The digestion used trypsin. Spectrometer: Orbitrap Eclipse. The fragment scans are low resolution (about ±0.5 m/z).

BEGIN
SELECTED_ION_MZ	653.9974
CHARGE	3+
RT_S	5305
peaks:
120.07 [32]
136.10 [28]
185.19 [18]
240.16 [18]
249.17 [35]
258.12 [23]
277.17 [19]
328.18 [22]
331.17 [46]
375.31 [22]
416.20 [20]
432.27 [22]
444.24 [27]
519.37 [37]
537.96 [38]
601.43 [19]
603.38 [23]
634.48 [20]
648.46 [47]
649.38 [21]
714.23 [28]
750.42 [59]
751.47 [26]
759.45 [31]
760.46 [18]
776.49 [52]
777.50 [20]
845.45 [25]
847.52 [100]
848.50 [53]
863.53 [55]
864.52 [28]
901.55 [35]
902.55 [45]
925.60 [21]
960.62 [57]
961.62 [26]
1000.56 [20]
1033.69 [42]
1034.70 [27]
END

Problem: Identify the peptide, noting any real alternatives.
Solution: IYAADYFGVLAQESGVEK
Posterior probability: 0.99
Other contenders: n/a

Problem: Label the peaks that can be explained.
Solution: {"Imm-F": 120.07, "Imm-Y": 136.10, "a2": 249.17, "b2": 277.17, "y3": 375.31, "y4": 432.27, "y5": 519.37, "y6": 648.46, "y6 M+1": 649.38, "y13^2": 714.23, "y7-17": 759.45, "y7-17 M+1": 760.46, "y7": 776.49, "y7 M+1": 777.50, "y8": 847.52, "y8 M+1": 848.50, "b8": 901.55, "y9": 960.62, "y9 M+1": 961.62, "b9": 1000.56}

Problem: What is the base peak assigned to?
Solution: You are looking at y8 at m/z 847.52, which corresponds to the last 8 residues (AQESGVEK), charge 1+.